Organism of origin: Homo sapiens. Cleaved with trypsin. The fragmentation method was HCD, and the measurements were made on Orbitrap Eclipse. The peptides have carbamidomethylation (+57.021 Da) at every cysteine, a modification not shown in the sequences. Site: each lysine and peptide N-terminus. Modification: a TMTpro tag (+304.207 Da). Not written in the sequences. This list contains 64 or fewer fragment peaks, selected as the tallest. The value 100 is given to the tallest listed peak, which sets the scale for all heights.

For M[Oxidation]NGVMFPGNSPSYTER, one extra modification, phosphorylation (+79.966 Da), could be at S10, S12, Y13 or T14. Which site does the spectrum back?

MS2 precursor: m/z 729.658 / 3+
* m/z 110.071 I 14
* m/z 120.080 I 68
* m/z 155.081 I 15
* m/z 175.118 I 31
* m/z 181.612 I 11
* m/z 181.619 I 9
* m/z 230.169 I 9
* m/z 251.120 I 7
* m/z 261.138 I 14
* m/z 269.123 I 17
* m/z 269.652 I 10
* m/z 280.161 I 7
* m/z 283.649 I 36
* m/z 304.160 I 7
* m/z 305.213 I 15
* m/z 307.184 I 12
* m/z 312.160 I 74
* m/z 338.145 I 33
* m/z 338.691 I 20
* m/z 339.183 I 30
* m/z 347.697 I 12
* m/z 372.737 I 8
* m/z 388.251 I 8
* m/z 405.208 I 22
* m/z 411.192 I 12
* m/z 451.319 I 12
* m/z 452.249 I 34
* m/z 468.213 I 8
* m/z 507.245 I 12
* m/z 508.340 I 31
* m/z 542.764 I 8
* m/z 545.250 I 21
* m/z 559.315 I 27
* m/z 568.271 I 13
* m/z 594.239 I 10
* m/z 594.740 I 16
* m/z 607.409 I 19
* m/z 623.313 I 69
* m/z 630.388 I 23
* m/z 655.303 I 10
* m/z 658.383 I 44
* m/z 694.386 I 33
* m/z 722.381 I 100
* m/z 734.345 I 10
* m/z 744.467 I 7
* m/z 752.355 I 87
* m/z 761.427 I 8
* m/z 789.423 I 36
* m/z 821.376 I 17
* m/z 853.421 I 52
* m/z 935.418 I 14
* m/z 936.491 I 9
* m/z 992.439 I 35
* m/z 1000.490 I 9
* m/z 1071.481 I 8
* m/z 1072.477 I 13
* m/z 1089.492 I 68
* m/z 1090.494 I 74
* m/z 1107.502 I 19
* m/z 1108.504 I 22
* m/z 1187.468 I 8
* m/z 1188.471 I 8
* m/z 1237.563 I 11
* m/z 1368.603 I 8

The ions y5 at 655.303 and y6 at 752.355 fit S10 and not S12. The observation of y4 at 568.271, y5 at 655.303 and y6 at 752.355 is consistent with S10 and inconsistent with Y13. The ions y3 at 405.208, y4 at 568.271 and y6 at 752.355 fit S10 and not T14. Site = S10; peptide = M[Oxidation]NGVMFPGNS[Phospho]PSYTER.

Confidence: firm
Interpreted peaks: 175.12 [y1]; 304.16 [y2]; 405.21 [y3]; 568.27 [y4]; 655.30 [y5]; 752.36 [y6]; 1187.47 [y10]; 594.24 [y10^2+]; 452.25 [b1]; 623.31 [b3]; 722.38 [b4]; 853.42 [b5]; 1000.49 [b6]; 734.35 [y6-18]; 821.38 [y7-98]; 411.19 [y7-98^2+]; 935.42 [y8-98]; 468.21 [y8-98^2+]; 992.44 [y9-98]; 1089.49 [y10-98]; 545.25 [y10-98^2+]; 559.32 [b3-64]; 658.38 [b4-64]; 789.42 [b5-64]; 936.49 [b6-64]; 694.39 [a4]; 155.08 [internal PG]; 269.12 [internal PGN]; 120.08 [F immonium]; 305.21 [intact tag]; 1090.49 [y10-98 iso1]; 1188.47 [y10 iso1]